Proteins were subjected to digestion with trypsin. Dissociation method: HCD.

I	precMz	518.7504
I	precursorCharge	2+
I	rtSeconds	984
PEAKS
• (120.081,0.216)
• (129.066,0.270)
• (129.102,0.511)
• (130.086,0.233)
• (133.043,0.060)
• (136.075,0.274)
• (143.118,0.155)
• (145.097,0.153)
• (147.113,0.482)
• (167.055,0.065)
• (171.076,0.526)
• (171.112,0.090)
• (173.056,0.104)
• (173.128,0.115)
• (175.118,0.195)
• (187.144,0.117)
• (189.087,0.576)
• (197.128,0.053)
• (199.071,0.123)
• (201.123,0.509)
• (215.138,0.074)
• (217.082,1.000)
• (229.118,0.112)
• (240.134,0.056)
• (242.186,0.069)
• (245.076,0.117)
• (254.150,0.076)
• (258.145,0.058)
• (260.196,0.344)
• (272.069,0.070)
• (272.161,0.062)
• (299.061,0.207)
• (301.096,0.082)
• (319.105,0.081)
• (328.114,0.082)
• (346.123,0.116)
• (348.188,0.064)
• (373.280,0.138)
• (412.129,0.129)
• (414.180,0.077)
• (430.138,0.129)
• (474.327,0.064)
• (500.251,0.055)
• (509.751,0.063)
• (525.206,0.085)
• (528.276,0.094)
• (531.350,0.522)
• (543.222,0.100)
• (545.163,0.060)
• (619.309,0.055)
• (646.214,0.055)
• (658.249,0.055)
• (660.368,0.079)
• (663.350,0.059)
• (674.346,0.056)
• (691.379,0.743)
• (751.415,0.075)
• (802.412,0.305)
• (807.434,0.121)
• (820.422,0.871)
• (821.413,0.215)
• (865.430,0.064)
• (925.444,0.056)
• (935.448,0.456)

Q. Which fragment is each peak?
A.
- y1, 147.113
- y2, 260.196
- y3, 373.280
- y4, 474.327
- y5, 531.350
- y6, 691.379
- y7, 820.422
- y8, 935.448
- b2, 217.082
- b3, 346.123
- y1-H2O, 129.102
- y1-NH3, 130.086
- y2-H2O, 242.186
- y6-NH3, 674.346
- y7-H2O, 802.412
- b2-H2O, 199.071
- b3-H2O, 328.114
- b5-H2O, 545.163
- b6-H2O, 646.214
- a2, 189.087
- p-H2O^2, 509.751
- TI-CO internal, 187.144
- TI-H2O internal, 197.128
- TI internal, 215.138
- DE internal, 245.076
- GTI-H2O internal, 254.150
- GTI internal, 272.161
- C[Carbamidomethyl]GT-H2O internal, 301.096
- C[Carbamidomethyl]GT internal, 319.105
- imm. C(cam), 133.043

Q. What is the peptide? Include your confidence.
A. TDEC[Carbamidomethyl]GTILK (0.99)